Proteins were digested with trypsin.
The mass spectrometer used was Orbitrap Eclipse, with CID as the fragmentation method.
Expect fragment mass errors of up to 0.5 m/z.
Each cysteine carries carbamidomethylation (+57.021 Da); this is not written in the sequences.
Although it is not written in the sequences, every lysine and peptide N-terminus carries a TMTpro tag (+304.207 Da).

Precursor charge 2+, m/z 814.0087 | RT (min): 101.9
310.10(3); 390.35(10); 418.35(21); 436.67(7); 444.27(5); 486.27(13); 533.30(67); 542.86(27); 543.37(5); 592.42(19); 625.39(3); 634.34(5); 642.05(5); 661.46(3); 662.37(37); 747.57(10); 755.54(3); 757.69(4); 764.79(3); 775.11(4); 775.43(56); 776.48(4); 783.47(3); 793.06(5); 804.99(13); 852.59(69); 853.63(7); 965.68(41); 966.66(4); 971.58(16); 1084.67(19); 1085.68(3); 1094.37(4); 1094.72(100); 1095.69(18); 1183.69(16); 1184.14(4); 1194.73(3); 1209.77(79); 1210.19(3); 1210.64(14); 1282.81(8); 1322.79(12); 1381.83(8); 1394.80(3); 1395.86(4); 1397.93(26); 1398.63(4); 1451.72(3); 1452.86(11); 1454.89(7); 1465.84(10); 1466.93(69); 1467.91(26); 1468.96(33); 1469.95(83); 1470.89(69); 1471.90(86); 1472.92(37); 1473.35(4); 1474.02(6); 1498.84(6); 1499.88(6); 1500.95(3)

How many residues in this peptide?
It contains 12 residues.

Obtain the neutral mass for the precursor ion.
1626.003 Da. Working: subtract the proton mass 1.00728 from the m/z, then multiply by 2.

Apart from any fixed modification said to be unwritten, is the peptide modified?
No, nothing to report.

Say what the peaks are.
444.27: y4
543.37: y5
755.54: y7
852.59: y8
965.68: y9
1094.72: y10
1209.77: y11
418.35: b1
533.30: b2
662.37: b3
775.43: b4
971.58: b6
1084.67: b7
1183.69: b8
1282.81: b9
1381.83: b10
1452.86: b11
390.35: a1
634.34: a3
747.57: a4
804.99: p-H2O++
776.48: b4 iso1
853.63: y8 iso1
966.66: y9 iso1
1085.68: b7 iso1
1095.69: y10 iso1

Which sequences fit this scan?
1) LDELPVLVVVAR [99%]

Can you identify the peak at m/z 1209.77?
m/z 1209.77: y11, the last 11 residues (DELPVLVVVAR), charge 1+.